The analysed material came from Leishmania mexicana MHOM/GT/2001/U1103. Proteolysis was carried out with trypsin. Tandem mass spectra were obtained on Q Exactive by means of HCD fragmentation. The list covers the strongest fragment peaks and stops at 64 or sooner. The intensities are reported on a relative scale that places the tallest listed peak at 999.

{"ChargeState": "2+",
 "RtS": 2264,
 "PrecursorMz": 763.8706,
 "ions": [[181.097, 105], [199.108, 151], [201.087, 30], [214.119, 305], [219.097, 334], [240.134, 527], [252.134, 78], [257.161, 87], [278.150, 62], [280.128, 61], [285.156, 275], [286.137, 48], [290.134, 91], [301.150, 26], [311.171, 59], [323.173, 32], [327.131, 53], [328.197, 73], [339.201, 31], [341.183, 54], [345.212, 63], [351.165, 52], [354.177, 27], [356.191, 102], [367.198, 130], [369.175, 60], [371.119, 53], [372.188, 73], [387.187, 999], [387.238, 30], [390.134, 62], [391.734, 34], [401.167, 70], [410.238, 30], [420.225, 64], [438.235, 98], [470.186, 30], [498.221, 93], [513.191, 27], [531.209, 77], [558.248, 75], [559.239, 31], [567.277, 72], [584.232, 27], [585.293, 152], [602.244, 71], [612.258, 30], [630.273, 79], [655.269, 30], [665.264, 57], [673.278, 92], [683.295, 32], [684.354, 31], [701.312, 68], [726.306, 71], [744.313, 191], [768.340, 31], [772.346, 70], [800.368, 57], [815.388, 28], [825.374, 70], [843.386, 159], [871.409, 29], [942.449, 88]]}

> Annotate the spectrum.
219.097  y2
290.134  y3
387.187  y4
585.293  y6
684.354  y7
214.119  b3
285.156  b4
356.191  b5
558.248  b7
744.313  b9
843.386  b10
942.449  b11
201.087  y2-H2O
369.175  y4-H2O
567.277  y6-H2O
726.306  b9-H2O
825.374  b10-H2O
257.161  a4
328.197  a5
815.388  a10
181.097  int(PT-H2O)
199.108  int(PT)
240.134  int(PAA)
286.137  int(GEV)
301.150  int(AAAS)
341.183  int(TPAA)
367.198  int(PTPA)
401.167  int(DGEV)
438.235  int(PTPAA)

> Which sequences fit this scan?
AAAAASDGEVVPTPAAE [firm, 99%]